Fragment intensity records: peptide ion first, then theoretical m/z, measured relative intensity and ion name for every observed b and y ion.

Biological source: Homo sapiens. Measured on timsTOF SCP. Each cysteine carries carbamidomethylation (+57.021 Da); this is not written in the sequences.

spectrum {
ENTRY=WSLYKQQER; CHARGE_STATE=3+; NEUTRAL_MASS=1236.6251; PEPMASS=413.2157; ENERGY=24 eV
n	mass/charge	Height	Annotation
1	304.162	34	y2
2	344.690	100	y5^2+
3	426.222	65	y6^2+
4	432.220	60	y3
5	482.764	44	y7^2+
6	526.280	46	y8^2+
7	560.279	69	y4
8	688.374	36	y5
9	851.437	44	y6
}

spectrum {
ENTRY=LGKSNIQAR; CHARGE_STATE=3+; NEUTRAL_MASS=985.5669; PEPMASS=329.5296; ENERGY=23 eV
n	mass/charge	Height	Annotation
1	246.156	33	y2
2	374.215	37	y3
3	386.240	51	b4
4	437.249	100	y8^2+
5	487.299	30	y4
6	500.283	33	b5
7	601.342	39	y5
8	613.367	32	b6
9	688.374	32	y6
}

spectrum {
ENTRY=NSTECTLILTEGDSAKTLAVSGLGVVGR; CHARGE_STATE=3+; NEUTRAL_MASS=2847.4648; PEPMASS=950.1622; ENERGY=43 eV
n	mass/charge	Height	Annotation
1	202.082	91	b2
2	331.209	58	y3
3	432.173	73	b4
4	487.299	30	y5
5	592.203	10	b5
6	600.383	68	y6
7	657.404	21	y7
8	693.251	55	b6
9	707.922	57	y15^2+
10	744.436	93	y8
11	765.436	72	y16^2+
12	793.947	64	y17^2+
13	806.335	42	b7
14	843.505	11	y9
15	858.468	18	y18^2+
16	908.992	85	y19^2+
17	914.542	100	y10
18	919.419	23	b8
19	965.534	49	y20^2+
20	1022.076	90	y21^2+
21	1027.626	24	y11
22	1078.618	36	y22^2+
23	1133.551	33	b10
}

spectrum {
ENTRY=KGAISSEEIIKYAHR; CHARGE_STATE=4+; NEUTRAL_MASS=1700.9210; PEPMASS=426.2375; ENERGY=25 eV
n	mass/charge	Height	Annotation
1	257.161	49	b3
2	312.178	37	y2
3	337.690	96	y5^2+
4	370.245	47	b4
5	383.215	45	y3
6	394.232	76	y6^2+
7	401.701	39	b8^2+
8	458.243	40	b9^2+
9	514.785	54	b10^2+
10	515.296	49	y8^2+
11	544.309	43	b6
12	546.278	100	y4
13	579.817	56	y9^2+
14	623.333	50	y10^2+
15	666.849	47	y11^2+
16	674.373	50	y5
17	787.457	7	y6
}

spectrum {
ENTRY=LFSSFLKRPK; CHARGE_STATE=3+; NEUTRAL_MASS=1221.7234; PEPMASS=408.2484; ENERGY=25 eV
n	mass/charge	Height	Annotation
1	244.166	31	y2
2	321.227	52	y5^2+
3	394.761	31	y6^2+
4	400.267	35	y3
5	435.224	34	b4
6	438.277	59	y7^2+
7	481.793	100	y8^2+
8	528.362	49	y4
9	555.327	23	y9^2+
10	641.446	59	y5
11	788.514	28	y6
12	875.546	25	y7
13	962.578	27	y8
}

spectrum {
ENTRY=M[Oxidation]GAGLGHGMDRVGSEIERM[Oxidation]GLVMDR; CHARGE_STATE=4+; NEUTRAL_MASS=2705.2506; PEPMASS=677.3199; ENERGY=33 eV
n	mass/charge	Height	Annotation
1	205.064	37	b2
2	276.101	19	b3
3	333.123	49	b4
4	421.186	39	y3
5	446.207	31	b5
6	503.228	38	b6
7	520.255	22	y4
8	633.339	61	y5
9	640.287	5	b7
10	690.360	24	y6
11	754.863	100	y13^2+
12	1102.522	13	y19^2+
}

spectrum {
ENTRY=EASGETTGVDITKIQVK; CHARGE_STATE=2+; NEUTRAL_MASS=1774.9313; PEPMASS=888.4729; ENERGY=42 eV
n	mass/charge	Height	Annotation
1	246.181	67	y2
2	288.119	71	b3
3	345.140	79	b4
4	474.183	32	b5
5	487.324	100	y4
6	575.231	24	b6
7	615.419	57	y5
8	676.278	56	b7
9	716.466	11	y6
10	733.300	70	b8
11	829.551	12	y7
12	944.578	38	y8
13	1043.646	56	y9
14	1100.667	67	y10
15	1201.715	15	y11
16	1302.763	22	y12
}

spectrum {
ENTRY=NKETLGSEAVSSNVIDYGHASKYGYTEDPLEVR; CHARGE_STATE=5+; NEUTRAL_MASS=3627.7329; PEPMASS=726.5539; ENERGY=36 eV
n	mass/charge	Height	Annotation
1	243.145	47	b2
2	274.187	60	y2
3	372.188	69	b3
4	403.230	42	y3
5	430.211	98	b8^2+
6	465.730	66	b9^2+
7	473.235	53	b4
8	515.264	41	b10^2+
9	516.314	23	y4
10	586.320	23	b5
11	613.367	100	y5
12	643.341	75	b6
13	659.318	84	b13^2+
14	671.320	69	y11^2+
15	728.394	33	y6
16	730.373	38	b7
17	765.394	31	b15^2+
18	778.883	68	y13^2+
19	814.402	82	y14^2+
20	857.436	47	y7
21	859.416	47	b8
22	904.439	44	b17^2+
23	911.442	99	y16^2+
24	930.453	39	b9
25	958.484	48	y8
26	1050.487	27	y18^2+
27	1107.029	74	y19^2+
28	1121.547	40	y9
}